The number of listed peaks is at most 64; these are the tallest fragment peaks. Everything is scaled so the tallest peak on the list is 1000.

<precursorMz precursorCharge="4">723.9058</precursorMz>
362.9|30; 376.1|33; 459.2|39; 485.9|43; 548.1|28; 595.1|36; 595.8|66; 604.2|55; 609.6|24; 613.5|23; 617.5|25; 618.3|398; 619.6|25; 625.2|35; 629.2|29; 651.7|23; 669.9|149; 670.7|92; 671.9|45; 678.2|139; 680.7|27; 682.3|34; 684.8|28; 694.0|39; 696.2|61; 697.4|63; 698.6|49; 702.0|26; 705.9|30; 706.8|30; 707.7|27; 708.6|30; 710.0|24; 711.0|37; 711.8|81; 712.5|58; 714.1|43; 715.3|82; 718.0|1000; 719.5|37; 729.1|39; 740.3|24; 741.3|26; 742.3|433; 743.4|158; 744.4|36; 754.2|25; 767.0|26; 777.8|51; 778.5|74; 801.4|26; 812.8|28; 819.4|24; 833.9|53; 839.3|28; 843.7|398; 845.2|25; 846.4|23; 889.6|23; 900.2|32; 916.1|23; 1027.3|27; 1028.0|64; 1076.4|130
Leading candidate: (+229.16)-SAAPSVPPASLMVPGTK(+229.16)PEAGLNSR [probable, 90%]
Molecular formula: C121[13C]8H216N32[15N]2O38S
Calculated monoisotopic mass: 2891.5945 Da
Precursor error: -0.1 ppm
Matched intensity: 49%
Cleavages seen: 4 of 24
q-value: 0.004
Organism: Mus musculus
Residues the ladder does not order: S1-A3, P4-V6, P7-M12, V13-L22, N23-R25
Marked peaks:
ion	m/z
y3	376.1
b3	459.2
b12²⁺	669.9
y19-H2O³⁺	711.8
y19³⁺	718.0
b6	742.3
b6 M+1	743.4
y14²⁺ or y8	843.7
y19²⁺	1076.4

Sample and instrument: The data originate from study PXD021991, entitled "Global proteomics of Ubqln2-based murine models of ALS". Organisms in this study: Homo sapiens and Mus musculus. Experimental condition: material: hippocampus; tmt channels: Ubqln2 knockout and wild type littermates mixed; method: TMT10-plex SPS-MS3, Orbitrap Fusion; fraction: 12. The peptides result from digestion with trypsin. Fragmentation: CID. MS2 resolution: low (0.5 m/z tolerance).